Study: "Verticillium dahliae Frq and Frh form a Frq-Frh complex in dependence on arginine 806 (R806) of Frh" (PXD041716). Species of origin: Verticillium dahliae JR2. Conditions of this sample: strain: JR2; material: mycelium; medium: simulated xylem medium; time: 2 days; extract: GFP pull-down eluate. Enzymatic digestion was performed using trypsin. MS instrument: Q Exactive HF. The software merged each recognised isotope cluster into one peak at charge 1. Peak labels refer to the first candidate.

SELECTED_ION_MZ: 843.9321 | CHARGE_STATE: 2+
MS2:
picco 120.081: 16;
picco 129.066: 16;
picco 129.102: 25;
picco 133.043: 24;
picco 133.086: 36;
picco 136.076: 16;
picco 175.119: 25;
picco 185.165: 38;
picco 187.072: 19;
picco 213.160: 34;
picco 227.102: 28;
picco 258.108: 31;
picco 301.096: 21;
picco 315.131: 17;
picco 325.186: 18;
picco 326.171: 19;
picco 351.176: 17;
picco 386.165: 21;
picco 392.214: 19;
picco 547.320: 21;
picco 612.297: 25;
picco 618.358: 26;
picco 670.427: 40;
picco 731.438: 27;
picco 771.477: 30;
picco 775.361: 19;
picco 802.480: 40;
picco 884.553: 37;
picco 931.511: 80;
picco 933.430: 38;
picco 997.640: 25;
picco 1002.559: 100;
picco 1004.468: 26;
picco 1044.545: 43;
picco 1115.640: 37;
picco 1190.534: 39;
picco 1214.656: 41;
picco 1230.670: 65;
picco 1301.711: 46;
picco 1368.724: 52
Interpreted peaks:
* 1002.559 = y10
* 931.511 = y9
* 1230.670 = y12
* 1301.711 = y13
* 802.480 = y8
* 1115.640 = y11
* 258.108 = b3
* 731.438 = y7
* 618.358 = y6
* 175.119 = y1
* 386.165 = b4
* 547.320 = y5
* 187.072 = internal GE
* 315.131 = internal GEQ
* 129.066 = b2
Match: AGEQADLAEALATLSAR
Probability correct: 90%
Mods: none | Elemental formula: C70H119N21O27 | Theoretical neutral mass: 1685.8584 Da | Share of listed intensity explained: 44% | Measured neutral mass: 1685.850 Da | Stretches of unproven order: A1-G2, T13-A16